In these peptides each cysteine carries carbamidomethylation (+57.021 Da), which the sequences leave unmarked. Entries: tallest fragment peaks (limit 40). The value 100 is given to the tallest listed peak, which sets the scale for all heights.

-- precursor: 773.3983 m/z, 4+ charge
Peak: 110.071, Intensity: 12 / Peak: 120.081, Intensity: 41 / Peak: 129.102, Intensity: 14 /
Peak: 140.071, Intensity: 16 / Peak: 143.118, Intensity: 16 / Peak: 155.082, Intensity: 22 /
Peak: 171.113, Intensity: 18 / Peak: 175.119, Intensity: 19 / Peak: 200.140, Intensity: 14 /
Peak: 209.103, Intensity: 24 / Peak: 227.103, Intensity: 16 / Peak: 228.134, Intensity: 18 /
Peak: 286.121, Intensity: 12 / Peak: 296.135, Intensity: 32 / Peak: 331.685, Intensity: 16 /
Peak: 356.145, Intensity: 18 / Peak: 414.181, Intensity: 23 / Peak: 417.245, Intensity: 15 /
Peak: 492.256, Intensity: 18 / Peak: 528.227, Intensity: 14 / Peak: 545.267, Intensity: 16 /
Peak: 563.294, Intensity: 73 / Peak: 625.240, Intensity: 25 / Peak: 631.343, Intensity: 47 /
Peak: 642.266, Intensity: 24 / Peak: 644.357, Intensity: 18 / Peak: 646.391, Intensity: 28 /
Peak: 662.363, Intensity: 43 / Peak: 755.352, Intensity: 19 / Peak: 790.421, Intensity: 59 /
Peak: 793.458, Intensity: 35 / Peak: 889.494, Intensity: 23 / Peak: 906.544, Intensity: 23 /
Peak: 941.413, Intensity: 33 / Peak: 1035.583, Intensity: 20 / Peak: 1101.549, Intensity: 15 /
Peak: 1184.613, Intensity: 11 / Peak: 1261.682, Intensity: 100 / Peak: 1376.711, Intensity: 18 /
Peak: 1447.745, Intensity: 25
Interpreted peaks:
175.119 y1
417.245 y3
646.391 y5
793.458 y6
906.544 y7
1035.583 y8
1261.682 y10
631.343 y10 2+
1376.711 y11
1447.745 y12
1101.549 y19 2+
209.103 b2
296.135 b3
492.256 b5
563.294 b6
662.363 b7
331.685 b7 2+
790.421 b8
889.494 b9
644.357 b7-H2O
143.118 internal VA-CO
155.082 internal PG
171.113 internal VA
200.140 internal VQ-CO
227.103 internal PE
228.134 internal VQ
286.121 internal PGM
356.145 internal PEE
414.181 internal PGMQ
528.227 internal PGMQN
642.266 internal PGMQNN
110.071 imm H
120.081 imm F
Sequences that fit:
- AHSPVAVQVPGMQNNIADPEELFTKLER 0.99
Chemical formula: C135H216N38O43S | Calculated mass: 3089.5604 Da | Share of listed intensity explained: 87% | Bond coverage: 16 of 27 | Neutral mass: 3089.564 Da | Stretches of unproven order: A1-H2, P4-V5, P10-I16, P19-E20, T24-K25, L26-E27

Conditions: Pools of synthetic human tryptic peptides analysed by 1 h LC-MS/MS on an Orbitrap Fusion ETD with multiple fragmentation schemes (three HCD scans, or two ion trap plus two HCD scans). Recorded for this sample: run type: standard. Which fragmentation method? HCD. Source: synthetic peptides.